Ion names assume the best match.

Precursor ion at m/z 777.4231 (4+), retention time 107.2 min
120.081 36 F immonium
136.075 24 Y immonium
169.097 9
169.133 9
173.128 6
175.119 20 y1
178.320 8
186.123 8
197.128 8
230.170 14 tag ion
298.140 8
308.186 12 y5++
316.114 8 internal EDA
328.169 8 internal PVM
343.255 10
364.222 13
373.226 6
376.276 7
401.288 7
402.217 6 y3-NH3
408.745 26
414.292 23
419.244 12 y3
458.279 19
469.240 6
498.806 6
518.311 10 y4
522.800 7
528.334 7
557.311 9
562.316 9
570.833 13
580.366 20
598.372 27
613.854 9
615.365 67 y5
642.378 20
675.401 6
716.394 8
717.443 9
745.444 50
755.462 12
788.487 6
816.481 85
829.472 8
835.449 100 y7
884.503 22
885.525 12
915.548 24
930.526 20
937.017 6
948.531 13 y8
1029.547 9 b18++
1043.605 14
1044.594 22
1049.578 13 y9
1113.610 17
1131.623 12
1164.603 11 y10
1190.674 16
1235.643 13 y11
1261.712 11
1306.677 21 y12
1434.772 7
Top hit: IAPSFAVESIEDALK(tmt)AADTIGYPVMIR, 90%
Formula: C138[13C]4H229N32[15N]O42S; Error: +0.3 ppm; Explained intensity: 37%; Bond coverage: 10 of 26; Protein match: Carbamoyl-phosphate synthase [ammonia], mitochondrial (CPS1, P31327); Position in protein: 561-587; Precursor neutral mass: 3105.663 Da; Residues whose order the peaks leave open: I1-K15, G21-Y22, M25-I26

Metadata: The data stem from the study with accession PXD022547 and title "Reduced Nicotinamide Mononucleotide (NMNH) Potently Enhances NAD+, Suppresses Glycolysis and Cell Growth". The sample was taken from Homo sapiens. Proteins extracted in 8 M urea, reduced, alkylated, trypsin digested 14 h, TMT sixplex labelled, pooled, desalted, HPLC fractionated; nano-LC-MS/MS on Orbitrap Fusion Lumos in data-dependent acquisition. Peptides were generated by digestion with trypsin. Data were collected with HCD fragmentation on Orbitrap Fusion Lumos.